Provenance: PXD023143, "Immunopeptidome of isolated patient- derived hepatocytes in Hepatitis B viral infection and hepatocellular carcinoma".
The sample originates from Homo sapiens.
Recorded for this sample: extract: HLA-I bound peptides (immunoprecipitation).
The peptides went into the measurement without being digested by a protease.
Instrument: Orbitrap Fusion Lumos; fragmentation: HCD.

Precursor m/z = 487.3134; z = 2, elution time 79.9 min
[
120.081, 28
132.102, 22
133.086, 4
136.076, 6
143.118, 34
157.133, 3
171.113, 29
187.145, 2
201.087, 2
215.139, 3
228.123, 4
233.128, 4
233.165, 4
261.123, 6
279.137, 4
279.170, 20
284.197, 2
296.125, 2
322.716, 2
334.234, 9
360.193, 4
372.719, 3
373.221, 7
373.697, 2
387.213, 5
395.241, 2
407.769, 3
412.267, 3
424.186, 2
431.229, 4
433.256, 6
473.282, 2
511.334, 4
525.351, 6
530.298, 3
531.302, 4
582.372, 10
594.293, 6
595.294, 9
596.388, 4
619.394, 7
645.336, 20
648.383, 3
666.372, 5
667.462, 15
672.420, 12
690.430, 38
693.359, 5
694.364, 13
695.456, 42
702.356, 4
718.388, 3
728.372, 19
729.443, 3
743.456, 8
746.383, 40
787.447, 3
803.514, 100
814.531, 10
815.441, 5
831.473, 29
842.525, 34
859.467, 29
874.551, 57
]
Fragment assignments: 132.102 = y1 +I; 279.170 = y2 +F; 619.394 = y5 +RAL; 690.430 = y6 +A; 803.514 = y7 +L; 874.551 = y8 +A; 171.113 = b2 +VA; 284.197 = b3 +L; 511.334 = b5 +AR; 582.372 = b6 +A; 695.456 = b7 +L; 842.525 = b8 +F; 143.118 = a2; 667.462 = a7; 814.531 = a8; 412.267 = internal ALAR; 120.081 = immonium F
Putative IDs:
- VALARALFI | 99%
Error: +0.2 ppm | Protein's organism: Homo sapiens